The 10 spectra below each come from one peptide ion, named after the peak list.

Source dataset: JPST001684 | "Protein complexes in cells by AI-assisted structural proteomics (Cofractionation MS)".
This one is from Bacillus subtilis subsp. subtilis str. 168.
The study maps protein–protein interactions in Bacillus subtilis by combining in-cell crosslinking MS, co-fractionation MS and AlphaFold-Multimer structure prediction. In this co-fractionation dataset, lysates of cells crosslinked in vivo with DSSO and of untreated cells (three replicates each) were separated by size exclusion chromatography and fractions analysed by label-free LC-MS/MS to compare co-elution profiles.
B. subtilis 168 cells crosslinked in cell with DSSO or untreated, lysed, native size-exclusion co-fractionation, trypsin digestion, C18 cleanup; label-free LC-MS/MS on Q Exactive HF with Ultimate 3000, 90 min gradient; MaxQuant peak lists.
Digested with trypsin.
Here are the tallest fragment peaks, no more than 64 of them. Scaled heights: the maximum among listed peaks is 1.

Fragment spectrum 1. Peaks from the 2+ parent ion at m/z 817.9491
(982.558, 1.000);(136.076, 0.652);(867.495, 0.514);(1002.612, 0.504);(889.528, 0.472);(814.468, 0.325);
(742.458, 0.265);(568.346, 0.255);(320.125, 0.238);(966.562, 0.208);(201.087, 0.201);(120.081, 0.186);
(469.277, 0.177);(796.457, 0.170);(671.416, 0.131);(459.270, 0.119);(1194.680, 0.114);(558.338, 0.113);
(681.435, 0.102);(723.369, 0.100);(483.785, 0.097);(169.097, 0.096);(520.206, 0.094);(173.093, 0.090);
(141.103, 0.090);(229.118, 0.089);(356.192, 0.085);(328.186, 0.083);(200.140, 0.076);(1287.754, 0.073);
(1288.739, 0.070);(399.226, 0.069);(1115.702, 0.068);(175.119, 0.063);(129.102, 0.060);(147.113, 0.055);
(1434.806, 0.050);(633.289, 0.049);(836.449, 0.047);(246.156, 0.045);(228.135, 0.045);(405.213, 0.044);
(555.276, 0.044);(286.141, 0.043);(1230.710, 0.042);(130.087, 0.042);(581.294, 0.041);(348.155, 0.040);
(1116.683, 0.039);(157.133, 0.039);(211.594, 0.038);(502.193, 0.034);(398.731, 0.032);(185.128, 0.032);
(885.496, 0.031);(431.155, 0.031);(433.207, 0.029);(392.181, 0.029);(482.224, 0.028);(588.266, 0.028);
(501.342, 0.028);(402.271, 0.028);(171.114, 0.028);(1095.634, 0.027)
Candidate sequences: {"AEFGDILFALVNVAR": 0.99}
Modified residues: none
Peak labels:
mz,ion
120.08,immonium F
173.09,a2
175.12,y1
201.09,b2
246.16,y2
286.14,internal-GDI
320.13,internal-FGD
348.16,b3
399.23,internal-GDIL
433.21,internal-FGDI
459.27,y4
502.19,b5-H2O
520.21,b5
558.34,y5
633.29,b6
671.42,y6
742.46,y7
889.53,y8
1002.61,y9
1115.70,y10
1230.71,y11
1287.75,y12
1434.81,y13

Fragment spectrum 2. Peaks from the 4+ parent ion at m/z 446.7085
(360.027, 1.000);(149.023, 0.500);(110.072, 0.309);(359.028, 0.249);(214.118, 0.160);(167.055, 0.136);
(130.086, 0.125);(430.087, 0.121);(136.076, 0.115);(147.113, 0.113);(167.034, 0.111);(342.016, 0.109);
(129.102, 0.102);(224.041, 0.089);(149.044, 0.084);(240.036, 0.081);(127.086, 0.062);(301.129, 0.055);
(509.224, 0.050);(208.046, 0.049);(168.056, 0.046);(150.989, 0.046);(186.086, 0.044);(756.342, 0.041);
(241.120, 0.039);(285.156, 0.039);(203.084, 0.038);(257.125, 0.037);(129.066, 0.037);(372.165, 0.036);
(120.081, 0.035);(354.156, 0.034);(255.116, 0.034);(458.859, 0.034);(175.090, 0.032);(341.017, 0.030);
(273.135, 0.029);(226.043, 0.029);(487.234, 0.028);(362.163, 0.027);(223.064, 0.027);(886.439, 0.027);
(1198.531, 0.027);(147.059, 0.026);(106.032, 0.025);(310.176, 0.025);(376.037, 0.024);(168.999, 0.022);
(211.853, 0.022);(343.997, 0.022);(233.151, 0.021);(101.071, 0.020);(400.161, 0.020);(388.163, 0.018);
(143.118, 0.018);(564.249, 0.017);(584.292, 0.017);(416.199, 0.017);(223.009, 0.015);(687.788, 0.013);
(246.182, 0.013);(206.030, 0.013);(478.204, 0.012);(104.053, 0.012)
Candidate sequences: {"AMVNAVAGANEGDHHYK": 0.99}
Modified residues: none
Peak labels:
mz,ion
104.05,immonium M
110.07,immonium H
129.10,y1-H2O
130.09,y1-NH3
136.08,immonium Y
147.11,y1
175.09,a2
203.08,b2
310.18,y2
416.20,b4
487.23,b5
564.25,y10(2+)
584.29,y4
756.34,y6
1198.53,y11

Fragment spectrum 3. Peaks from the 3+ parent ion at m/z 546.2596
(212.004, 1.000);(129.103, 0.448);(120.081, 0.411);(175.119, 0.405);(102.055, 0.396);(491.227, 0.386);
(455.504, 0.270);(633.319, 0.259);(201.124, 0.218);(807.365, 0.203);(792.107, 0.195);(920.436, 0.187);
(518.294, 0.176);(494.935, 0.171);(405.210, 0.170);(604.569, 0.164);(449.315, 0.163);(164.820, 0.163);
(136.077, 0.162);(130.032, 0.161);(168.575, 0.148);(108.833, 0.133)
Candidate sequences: {"QFTNPELC[+71.0371]DITER": 0.90}
Peak labels:
mz,ion
102.06,immonium E
120.08,immonium F
175.12,y1
405.21,y3
491.23,b4
518.29,y4
633.32,y5
807.37,y6
920.44,y7

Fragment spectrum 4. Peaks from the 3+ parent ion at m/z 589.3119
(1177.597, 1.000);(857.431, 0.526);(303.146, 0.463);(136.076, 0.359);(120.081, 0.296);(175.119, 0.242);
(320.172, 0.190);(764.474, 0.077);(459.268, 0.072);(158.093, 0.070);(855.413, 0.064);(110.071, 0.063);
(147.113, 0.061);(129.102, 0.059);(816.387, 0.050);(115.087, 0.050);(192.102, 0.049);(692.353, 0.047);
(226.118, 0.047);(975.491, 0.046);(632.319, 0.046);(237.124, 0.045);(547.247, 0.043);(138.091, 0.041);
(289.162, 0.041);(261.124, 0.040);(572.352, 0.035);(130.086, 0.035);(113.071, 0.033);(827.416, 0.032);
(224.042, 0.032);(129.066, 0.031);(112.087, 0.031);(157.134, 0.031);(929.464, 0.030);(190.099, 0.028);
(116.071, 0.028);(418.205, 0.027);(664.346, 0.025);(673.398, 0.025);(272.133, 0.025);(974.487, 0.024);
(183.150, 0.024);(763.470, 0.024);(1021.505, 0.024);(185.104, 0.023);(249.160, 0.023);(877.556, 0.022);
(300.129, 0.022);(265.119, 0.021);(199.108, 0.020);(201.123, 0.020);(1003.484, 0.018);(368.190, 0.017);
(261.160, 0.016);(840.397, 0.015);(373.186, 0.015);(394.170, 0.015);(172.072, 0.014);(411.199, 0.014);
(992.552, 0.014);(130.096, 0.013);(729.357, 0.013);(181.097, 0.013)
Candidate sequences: {"YTPNGAAVATFTLAVNR": 0.90}
Modified residues: none
Peak labels:
mz,ion
112.09,immonium R-NH3
120.08,immonium F
136.08,immonium Y
158.09,y1-NH3
175.12,y1
237.12,a2
265.12,b2
272.13,y2-NH3
289.16,y2
411.20,internal-PNGAA
459.27,y4
572.35,y5
673.40,y6
992.55,y9

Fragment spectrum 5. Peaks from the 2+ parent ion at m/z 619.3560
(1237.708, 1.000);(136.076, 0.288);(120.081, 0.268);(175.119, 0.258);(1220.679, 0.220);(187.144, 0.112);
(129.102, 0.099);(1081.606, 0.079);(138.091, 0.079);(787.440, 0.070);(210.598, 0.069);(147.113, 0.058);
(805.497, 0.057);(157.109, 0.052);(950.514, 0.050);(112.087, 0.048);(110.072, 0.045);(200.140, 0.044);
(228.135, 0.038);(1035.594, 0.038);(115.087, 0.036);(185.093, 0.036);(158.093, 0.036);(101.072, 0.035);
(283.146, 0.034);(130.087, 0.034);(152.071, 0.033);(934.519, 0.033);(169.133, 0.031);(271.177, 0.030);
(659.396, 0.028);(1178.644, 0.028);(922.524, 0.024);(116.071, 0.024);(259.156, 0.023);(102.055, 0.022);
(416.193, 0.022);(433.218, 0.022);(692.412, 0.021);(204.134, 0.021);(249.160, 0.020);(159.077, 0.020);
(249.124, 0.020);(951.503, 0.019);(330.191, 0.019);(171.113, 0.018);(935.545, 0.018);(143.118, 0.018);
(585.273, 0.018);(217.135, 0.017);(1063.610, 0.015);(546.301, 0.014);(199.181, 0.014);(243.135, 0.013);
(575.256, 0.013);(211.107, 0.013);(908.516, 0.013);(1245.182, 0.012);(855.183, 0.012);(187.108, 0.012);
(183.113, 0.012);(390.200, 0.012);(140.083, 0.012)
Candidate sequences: {"RFEILQYIR": 0.99}
Modified residues: none
Peak labels:
mz,ion
101.07,immonium Q
102.06,immonium E
112.09,immonium R-NH3
120.08,immonium F
136.08,immonium Y
157.11,y1-H2O
158.09,y1-NH3
175.12,y1
271.18,y2-NH3
390.20,internal-FEI
416.19,b3-NH3
433.22,b3
546.30,b4
659.40,b5
692.41,y5
787.44,b6
805.50,y6
934.52,y7
950.51,b7
1035.59,a8
1063.61,b8
1081.61,y8
1237.71,precursor

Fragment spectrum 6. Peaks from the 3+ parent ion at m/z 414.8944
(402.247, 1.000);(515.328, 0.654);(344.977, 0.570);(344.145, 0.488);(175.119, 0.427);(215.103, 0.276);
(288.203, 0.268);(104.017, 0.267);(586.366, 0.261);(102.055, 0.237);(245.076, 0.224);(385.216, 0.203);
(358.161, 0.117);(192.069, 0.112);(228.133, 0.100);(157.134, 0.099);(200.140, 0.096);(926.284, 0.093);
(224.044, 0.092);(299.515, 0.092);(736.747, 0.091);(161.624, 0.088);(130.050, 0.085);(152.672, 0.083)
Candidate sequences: {"VDELAEALNLR": 0.99}
Modified residues: none
Peak labels:
mz,ion
102.06,immonium E
175.12,y1
200.14,internal-LN-CO
215.10,b2
228.13,internal-LN
245.08,internal-DE
288.20,y2
344.15,b3
358.16,internal-DEL
385.22,y3-NH3
402.25,y3
515.33,y4
586.37,y5

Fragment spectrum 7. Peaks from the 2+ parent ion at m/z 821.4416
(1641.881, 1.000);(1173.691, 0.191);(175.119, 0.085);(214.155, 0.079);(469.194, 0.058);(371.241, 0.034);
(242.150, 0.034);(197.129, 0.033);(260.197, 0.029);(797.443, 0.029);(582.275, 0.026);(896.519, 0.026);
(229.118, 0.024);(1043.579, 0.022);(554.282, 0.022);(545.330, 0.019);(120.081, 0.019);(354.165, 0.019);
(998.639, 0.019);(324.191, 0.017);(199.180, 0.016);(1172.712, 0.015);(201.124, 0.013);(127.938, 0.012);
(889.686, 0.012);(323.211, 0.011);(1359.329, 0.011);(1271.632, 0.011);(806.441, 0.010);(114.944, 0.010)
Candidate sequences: {"[-17.0265]-QELDLFVC[+71.0371]LRPVR": 0.90}
Peak labels:
mz,ion
120.08,immonium F
175.12,y1
354.17,b3
371.24,y3
469.19,b4
554.28,a5
582.28,b5
797.44,y6-NH3
896.52,y7-NH3
1043.58,y8-NH3
1173.69,y9
1271.63,b10
1641.88,precursor

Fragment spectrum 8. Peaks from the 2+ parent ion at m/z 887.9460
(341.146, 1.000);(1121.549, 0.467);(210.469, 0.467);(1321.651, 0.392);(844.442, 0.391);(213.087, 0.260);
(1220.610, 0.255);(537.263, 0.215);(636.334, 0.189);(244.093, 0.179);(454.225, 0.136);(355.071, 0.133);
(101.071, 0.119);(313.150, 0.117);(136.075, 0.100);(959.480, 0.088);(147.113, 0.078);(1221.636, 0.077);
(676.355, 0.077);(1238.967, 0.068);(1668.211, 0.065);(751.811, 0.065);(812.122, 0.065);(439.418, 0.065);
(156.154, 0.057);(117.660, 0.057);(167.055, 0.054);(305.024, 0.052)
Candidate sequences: {"PDQLTVYNPATGEEIK": 0.99}
Modified residues: none
Peak labels:
mz,ion
101.07,immonium Q
136.08,immonium Y
147.11,y1
213.09,b2
244.09,internal-DQ
313.15,a3
341.15,b3
454.23,b4
537.26,b5-H2O
636.33,b6-H2O
676.36,y6
844.44,y8
1121.55,y10
1220.61,y11
1321.65,y12

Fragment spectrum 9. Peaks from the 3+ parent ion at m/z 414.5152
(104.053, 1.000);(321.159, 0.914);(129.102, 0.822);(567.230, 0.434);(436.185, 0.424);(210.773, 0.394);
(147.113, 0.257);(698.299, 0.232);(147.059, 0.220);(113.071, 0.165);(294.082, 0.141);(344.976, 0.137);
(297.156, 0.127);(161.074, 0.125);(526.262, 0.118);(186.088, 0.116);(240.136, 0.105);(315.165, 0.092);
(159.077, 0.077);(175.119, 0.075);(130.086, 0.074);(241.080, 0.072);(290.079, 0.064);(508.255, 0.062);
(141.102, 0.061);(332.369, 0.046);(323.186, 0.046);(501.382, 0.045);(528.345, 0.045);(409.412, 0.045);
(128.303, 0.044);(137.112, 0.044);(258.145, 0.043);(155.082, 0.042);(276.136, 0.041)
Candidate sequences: {"EKTGAGMMDC[+71.0371]K": 0.90}
Peak labels:
mz,ion
104.05,immonium M
129.10,y1-H2O
130.09,y1-NH3
147.11,y1
159.08,internal-TG
186.09,internal-GAG
240.14,b2-H2O
258.15,b2
290.08,internal-DC[+71.0371]
321.16,y2
436.19,y3
526.26,b6-H2O
567.23,y4

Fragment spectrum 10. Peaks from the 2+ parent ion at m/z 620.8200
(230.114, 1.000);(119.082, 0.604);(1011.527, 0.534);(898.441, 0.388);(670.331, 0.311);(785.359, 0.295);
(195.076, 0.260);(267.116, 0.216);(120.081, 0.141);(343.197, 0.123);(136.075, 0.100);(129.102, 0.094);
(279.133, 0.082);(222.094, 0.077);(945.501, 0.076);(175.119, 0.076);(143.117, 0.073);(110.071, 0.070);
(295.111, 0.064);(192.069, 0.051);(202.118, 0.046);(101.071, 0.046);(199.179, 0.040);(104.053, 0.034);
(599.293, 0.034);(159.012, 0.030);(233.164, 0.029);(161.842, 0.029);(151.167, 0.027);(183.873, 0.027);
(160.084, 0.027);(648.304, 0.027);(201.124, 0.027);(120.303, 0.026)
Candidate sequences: {"TQILDAYNFR": 0.99}
Modified residues: none
Peak labels:
mz,ion
101.07,immonium Q
120.08,immonium F
136.08,immonium Y
175.12,y1
202.12,a2
230.11,b2
343.20,b3
599.29,y4
670.33,y5
785.36,y6
898.44,y7
1011.53,y8